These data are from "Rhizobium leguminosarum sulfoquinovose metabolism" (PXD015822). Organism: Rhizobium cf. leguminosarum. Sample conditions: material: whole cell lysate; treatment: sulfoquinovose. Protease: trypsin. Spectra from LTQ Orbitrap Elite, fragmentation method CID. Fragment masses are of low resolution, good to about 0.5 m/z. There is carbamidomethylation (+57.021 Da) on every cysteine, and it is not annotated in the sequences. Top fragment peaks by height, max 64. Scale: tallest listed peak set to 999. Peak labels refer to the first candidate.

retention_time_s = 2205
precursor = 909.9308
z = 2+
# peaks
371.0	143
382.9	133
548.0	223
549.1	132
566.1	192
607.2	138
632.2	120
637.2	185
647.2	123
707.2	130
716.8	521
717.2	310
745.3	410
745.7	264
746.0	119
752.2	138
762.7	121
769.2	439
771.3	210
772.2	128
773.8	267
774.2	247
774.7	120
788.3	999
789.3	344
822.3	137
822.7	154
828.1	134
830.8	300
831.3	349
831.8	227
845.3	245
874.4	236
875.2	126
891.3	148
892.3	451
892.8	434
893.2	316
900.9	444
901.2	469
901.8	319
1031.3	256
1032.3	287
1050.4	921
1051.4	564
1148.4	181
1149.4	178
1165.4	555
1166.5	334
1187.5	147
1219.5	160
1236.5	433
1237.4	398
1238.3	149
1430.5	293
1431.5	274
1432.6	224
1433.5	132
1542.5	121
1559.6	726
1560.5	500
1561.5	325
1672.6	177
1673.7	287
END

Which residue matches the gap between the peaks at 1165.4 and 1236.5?
Here the gap is 71.1, a match for alanine (A) with its residue mass of 71.0.

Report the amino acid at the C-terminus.
Lysine, written K.

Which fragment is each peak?
  632.2 y5
  788.3 y6
  1050.4 y8
  1165.4 y9
  1236.5 y10
  1432.6 y12
  716.8 y12^2+
  745.3 y13^2+
  773.8 y14^2+
  831.3 y15^2+
  874.4 y16^2+
  769.2 b9
  1031.3 b11
  1187.5 b12
  1430.5 b14
  1559.6 b15
  1672.6 b16
  771.3 y6-NH3
  1148.4 y9-NH3
  1219.5 y10-NH3
  566.1 b7-NH3
  637.2 b8-NH3
  752.2 b9-NH3
  1542.5 b15-NH3
  901.2 precursor-H2O^2+
  772.2 y6-NH3 13C
  789.3 y6 13C
  1051.4 y8 13C
  1166.5 y9 13C
  1237.4 y10 13C
  1431.5 b14 13C
  1433.5 y12 13C
  1560.5 b15 13C

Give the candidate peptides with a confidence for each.
ASNGGPVADFDRNEELK
Conf.: very strong

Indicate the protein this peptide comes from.
Pyruvate dehydrogenase E1 component subunit alpha (pdhA, A0A154IDE7, Rhizobium leguminosarum), residues 22 to 38.

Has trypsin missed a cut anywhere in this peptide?
1, C-terminal to R12.

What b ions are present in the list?
b9, b11, b12, b14, b15 and b16.